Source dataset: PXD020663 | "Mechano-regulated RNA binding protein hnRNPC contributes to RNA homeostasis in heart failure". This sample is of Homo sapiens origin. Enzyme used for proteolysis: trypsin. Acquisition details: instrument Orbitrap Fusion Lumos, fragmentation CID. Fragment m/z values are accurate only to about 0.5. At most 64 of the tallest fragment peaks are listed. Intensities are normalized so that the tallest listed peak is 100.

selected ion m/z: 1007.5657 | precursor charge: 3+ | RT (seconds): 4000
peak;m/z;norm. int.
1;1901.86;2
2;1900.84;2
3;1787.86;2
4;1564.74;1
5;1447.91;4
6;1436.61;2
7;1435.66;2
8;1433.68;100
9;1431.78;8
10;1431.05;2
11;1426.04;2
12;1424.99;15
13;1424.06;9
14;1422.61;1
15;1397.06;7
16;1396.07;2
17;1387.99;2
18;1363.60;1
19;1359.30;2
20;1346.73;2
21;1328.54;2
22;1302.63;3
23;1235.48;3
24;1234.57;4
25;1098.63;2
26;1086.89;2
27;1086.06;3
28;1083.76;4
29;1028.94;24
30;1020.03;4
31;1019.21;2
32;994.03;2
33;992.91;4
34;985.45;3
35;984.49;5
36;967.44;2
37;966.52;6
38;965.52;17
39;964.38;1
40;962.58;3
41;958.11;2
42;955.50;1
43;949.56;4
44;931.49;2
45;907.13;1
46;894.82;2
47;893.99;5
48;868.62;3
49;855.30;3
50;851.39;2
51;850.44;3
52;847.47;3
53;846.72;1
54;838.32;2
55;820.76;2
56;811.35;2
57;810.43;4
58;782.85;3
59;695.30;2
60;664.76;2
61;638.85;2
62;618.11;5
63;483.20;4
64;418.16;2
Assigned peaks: 855.30 -> y4+, 984.49 -> y5+ +E, 1234.57 -> y7+ +HL, 782.85 -> y10++ +SLE, 992.91 -> y13++ +YEE, 1028.94 -> y14++ +A, 1086.06 -> y15++ +N(deam), 1302.63 -> y16++ +K(tmtpro), 868.62 -> y16+++, 850.44 -> b2+ +(tmtpro)-LK(tmtpro), 965.52 -> b3+ +N(deam), 483.20 -> b3++, 893.99 -> b10++, 962.58 -> b11++ +H, 1083.76 -> b13++ +LE, 1424.06 -> b16++ +TFK(tmtpro), 949.56 -> b16+++, 1346.73 -> y8-NH3+, 851.39 -> b2+ iso1, 985.45 -> y5+ iso1, 1235.48 -> y7+ iso1
Call: (tmtpro)-LK(tmtpro)N(deam)AYEESLEHLETFK(tmtpro)R
ID confidence: very high, 98%
Mods: a TMTpro tag on the N-terminus, a TMTpro tag on K2, deamidation on N3 and a TMTpro tag on K16; Precursor error: -1.6 ppm; Share of listed intensity explained: 34%; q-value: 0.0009